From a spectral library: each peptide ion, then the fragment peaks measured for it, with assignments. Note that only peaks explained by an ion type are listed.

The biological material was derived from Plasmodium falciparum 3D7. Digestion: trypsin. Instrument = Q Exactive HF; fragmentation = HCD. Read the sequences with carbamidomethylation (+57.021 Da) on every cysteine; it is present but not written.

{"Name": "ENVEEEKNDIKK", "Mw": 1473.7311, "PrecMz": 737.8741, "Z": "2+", "mass": [102.055, 129.102, 130.086, 147.113, 216.097, 226.082, 227.065, 229.118, 242.184, 244.092, 257.196, 259.092, 275.207, 325.150, 343.162, 388.292, 454.189, 471.254, 472.203, 583.229, 616.327, 617.361, 728.871, 729.355, 745.454, 856.485, 858.383, 874.492, 1003.545, 1069.437, 1087.456, 1114.565, 1132.577, 1200.534, 1231.644], "intensity": [8, 100, 24, 29, 8, 39, 7, 7, 8, 65, 6, 8, 27, 20, 17, 14, 6, 6, 5, 6, 10, 10, 16, 23, 14, 6, 8, 14, 17, 11, 13, 10, 27, 6, 9], "annotation": ["a1", "y1-H2O", "y1-NH3", "y1", "a2", "b2-H2O", "b2-NH3", "int(VE)", "int(IK)", "b2", "y2-H2O", "int(EE)", "y2", "b3-H2O", "b3", "y3", "b4-H2O", "int(KNDI)", "b4", "b5-H2O", "y10 2+", "y5", "precursor-H2O 2+", "precursor-NH3 2+", "y6", "y7-H2O", "b7", "y7", "y8", "b9-H2O", "b9", "y9-H2O", "y9", "b10", "y10"]}
How sure: high